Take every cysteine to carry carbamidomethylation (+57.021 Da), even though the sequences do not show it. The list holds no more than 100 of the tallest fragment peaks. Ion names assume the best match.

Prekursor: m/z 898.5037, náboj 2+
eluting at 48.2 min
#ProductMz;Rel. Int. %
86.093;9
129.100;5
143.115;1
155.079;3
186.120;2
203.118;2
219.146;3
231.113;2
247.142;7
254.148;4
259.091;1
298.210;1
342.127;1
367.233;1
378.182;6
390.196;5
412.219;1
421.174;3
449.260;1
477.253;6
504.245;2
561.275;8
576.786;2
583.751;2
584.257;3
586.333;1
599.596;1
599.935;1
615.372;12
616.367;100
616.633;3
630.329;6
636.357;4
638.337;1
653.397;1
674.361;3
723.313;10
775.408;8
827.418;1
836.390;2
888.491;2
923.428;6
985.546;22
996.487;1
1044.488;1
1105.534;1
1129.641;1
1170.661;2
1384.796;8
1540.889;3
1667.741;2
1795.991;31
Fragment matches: y6 = 561.275; y7 +L = 674.361; y8 +T = 775.408; y9 +L = 888.491; y10 +P = 985.546; y12 +GK = 1170.661; y13++ +T = 636.357; y14 +I = 1384.796; y16 +GV = 1540.889; b5 = 412.219
Peptide candidates: {"SAPGVITGKPLTLGGSQGR": "near certain"}
Molecular formula: C77H134N24O25
Calculated monoisotopic mass: 1794.9952 Da
Share of listed intensity explained: 19%
Bond coverage: 9 of 18
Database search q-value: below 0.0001
From protein: Glutamate dehydrogenase (CPM_1207, A0A1N5V2F4)
Residues: 168-186
Protein's organism: Cuniculiplasma divulgatum
Measured neutral mass: 1794.993 Da

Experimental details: Sample from Cuniculiplasma divulgatum. Cells bead-beaten in ammonium bicarbonate with protease inhibitors; RapiGest denaturation, DTT/iodoacetamide, overnight trypsin digestion; glycophosphorylase B standard spiked; nanoACQUITY UPLC with SYNAPT G2-Si label-free quantification. Experimental condition: strain: S5 (JCM 30642T); material: cells; medium: modified DSMZ medium 88. Proteolysis: trypsin.